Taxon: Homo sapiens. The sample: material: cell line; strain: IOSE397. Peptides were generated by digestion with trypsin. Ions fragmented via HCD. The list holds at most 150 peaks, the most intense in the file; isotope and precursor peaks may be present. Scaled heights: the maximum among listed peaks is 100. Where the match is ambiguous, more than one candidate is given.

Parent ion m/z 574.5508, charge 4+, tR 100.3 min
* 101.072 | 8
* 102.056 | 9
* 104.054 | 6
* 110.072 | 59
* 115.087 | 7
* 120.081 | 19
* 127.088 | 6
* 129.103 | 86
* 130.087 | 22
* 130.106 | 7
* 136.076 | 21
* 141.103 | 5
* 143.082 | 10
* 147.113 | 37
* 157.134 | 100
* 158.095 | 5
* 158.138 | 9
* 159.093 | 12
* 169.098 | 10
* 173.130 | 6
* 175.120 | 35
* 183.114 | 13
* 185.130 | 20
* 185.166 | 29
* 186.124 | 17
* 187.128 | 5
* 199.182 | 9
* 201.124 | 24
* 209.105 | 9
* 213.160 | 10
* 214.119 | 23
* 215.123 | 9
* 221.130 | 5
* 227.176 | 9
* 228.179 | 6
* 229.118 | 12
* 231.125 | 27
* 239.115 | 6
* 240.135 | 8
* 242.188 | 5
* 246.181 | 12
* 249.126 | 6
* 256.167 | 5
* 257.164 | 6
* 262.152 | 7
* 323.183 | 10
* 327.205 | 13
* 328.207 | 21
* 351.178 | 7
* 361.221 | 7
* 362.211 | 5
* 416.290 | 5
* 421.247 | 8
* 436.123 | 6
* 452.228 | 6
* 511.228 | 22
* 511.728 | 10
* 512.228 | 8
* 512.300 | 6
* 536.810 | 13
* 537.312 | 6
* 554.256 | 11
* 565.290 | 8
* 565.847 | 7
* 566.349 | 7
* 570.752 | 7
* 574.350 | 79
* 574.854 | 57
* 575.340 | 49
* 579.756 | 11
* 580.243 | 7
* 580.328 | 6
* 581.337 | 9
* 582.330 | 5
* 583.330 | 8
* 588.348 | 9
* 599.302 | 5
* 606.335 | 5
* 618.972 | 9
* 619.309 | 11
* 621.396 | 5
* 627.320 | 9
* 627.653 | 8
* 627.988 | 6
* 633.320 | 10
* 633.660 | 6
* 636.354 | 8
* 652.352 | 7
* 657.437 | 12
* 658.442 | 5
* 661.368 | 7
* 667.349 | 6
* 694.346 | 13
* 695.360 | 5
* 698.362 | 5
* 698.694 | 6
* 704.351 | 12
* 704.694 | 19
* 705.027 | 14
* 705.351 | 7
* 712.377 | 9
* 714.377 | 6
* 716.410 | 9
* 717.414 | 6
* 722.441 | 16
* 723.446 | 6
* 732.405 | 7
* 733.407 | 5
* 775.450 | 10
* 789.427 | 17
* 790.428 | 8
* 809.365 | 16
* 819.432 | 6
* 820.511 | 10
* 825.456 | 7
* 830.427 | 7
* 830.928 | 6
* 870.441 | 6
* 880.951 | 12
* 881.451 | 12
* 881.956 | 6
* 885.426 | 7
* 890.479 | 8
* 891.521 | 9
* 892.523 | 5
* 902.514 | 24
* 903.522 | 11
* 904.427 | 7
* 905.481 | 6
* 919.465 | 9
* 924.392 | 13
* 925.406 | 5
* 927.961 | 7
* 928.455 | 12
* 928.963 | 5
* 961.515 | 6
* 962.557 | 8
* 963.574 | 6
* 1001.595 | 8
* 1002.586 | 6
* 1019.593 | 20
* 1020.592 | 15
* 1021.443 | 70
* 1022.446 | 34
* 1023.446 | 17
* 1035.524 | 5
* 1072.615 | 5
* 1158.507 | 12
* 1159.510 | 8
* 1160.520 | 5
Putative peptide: AIAAAHTFLLKHPDDEMMKR (99%)
Modifications: none | Calculated mass: 2294.1664 Da | Mass error: +3.4 ppm | Bonds covered: 13 of 19 | Protein match: Cartilage-associated protein (CRTAP, O75718) | Location: 164-183 | Species: Homo sapiens | Order not shown by the fragments: A1-I2, F8-K11, M17-K19
Peak labels: 175.12 = y1+ +R | 565.29 = y4+ +MMK | 694.35 = y5+ +E | 809.37 = y6+ +D | 924.39 = y7+ +D | 1021.44 = y8+ +P | 511.23 = y8++ | 1158.51 = y9+ +H | 579.76 = y9++ | 830.43 = y13++ | 880.95 = y14++ +T | 633.32 = y15+++ +H | 704.35 = y18+++ +AAA | 185.13 = b2+ +AI | 256.17 = b3+ +A | 327.21 = b4+ +A | 636.35 = b7+ +AHT | 158.10 = y1-NH3+ | 570.75 = y9-H2O++ | 157.13 = a2+ | 214.12 = internal-AAA | 351.18 = internal-AAAH | 362.21 = internal-TFL | 102.06 = imm. E | 104.05 = imm. M | 110.07 = imm. H | 120.08 = imm. F | 158.14 = a2+ 13C | 215.12 = internal-AAA 13C | 511.73 = y8++ 13C | 512.23 = y8++ 13C2 | 633.66 = y15+++ 13C | 830.93 = y13++ 13C | 881.45 = y14++ 13C | 881.96 = y14++ 13C2 | 1022.45 = y8+ 13C | 1023.45 = y8+ 13C2 | 1159.51 = y9+ 13C | 1160.52 = y9+ 13C2